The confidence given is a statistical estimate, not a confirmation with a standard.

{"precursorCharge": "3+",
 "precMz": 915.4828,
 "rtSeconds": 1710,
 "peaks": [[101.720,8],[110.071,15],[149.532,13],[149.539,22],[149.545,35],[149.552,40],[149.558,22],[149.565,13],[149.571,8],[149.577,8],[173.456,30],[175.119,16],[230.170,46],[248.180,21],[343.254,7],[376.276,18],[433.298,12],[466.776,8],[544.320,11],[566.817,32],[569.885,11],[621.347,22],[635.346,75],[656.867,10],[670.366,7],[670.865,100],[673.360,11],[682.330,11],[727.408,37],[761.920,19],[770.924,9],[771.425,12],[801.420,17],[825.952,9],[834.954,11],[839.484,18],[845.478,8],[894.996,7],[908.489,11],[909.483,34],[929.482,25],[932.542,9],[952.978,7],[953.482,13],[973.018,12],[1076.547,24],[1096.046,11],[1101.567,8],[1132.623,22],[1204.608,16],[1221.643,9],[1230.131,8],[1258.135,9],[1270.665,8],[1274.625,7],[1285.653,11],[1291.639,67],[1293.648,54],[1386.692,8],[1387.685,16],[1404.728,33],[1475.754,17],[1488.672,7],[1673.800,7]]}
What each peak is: y1+ +R at 175.119; y4+ +IQQ at 544.320; y5+ +E at 673.360; y6+ +Q at 801.420; y7+ +Q at 929.482; y8+ +F at 1076.547; y9+ +Q at 1204.608; y10+ +S at 1291.639; y11+ +I at 1404.728; y12+ +A at 1475.754; b4+ at 932.542; b4++ at 466.776; b6+ +AE at 1132.623; b6++ at 566.817; b7++ +H at 635.346; b8++ +A at 670.865; b9++ +I at 727.408; b10++ +S at 770.924; b11++ +Q at 834.954; b12++ +F at 908.489; b17++ at 1221.643; b18++ +Q at 1285.653; y10-NH3+ at 1274.625; y11-NH3+ at 1387.685; b10-H2O++ at 761.920; b11-H2O++ at 825.952; parent-H2O+++ at 909.483; immonium H at 110.071; tag ion at 230.170; b10++ isotope at 771.425
Hits: {"(+229.16)-SK(+229.16)EEAEHAISQFQQEIQQR": "99%"}
Modifications: a TMT 6/10/11-plex tag on the N-terminus and a TMT 6/10/11-plex tag on K2 | Formula: C112[13C]8H192N32[15N]2O39 | Theoretical neutral mass: 2743.4295 Da | Bond coverage: 13 of 18

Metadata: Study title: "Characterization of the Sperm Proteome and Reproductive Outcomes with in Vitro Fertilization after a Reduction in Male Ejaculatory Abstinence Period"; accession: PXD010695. Sample source (organism): Homo sapiens. Recorded for this sample: material: sperm from semen; clinical group: normal. The peptides come from proteins digested with trypsin. MS2 spectra: HCD, acquired on Orbitrap Fusion.